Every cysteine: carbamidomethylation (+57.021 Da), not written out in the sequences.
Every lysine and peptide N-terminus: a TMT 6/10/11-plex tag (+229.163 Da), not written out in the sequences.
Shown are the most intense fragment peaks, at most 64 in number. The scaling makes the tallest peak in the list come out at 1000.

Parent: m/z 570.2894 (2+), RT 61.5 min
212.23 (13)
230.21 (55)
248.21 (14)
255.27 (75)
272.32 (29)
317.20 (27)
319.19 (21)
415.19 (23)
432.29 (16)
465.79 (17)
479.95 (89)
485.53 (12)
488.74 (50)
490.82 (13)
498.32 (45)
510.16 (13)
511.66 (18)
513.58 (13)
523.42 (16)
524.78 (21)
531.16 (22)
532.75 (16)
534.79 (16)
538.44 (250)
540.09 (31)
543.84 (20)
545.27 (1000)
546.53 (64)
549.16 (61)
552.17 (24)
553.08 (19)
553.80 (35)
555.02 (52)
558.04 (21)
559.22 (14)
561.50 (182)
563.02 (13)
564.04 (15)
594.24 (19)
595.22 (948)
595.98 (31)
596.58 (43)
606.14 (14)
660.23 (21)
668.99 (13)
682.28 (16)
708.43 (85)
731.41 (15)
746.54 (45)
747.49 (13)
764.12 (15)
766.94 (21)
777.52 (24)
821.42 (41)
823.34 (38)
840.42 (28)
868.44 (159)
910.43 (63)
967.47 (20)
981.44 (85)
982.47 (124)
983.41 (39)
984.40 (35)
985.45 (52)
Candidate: SYDICPR
Est. probability: 99%
PTMs: only the fixed ones
Elemental formula: C46[13C]4H79N12[15N]O15S
Backbone bonds with an ion: 5 of 6
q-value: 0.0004
From protein: Histidine-type phosphatase (PAPYR_704, A0ABQ8UYQ0)
Position in protein: 143-149
Assignments: [(545.27, "y4"), (595.22, "b3"), (561.50, "p-H2O++"), (868.44, "b5"), (479.95, "b2"), (708.43, "b4"), (255.27, "y2-NH3"), (823.34, "y6"), (272.32, "y2"), (840.42, "a5"), (317.20, "b1"), (415.19, "y3-NH3"), (660.23, "y5")]

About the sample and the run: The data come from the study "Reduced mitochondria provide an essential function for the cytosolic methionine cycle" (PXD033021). Species of origin: Paratrimastix pyriformis. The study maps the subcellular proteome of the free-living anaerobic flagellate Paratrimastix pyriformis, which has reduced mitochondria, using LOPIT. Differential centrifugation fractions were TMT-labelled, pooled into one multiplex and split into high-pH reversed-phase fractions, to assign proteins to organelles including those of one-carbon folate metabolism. The sample: material: cells; tmt channels: differential centrifugation subcellular fractions (LOPIT). The proteins had been digested by trypsin. Run on Orbitrap Fusion, fragmented with CID. Fragment tolerance: 0.5 m/z.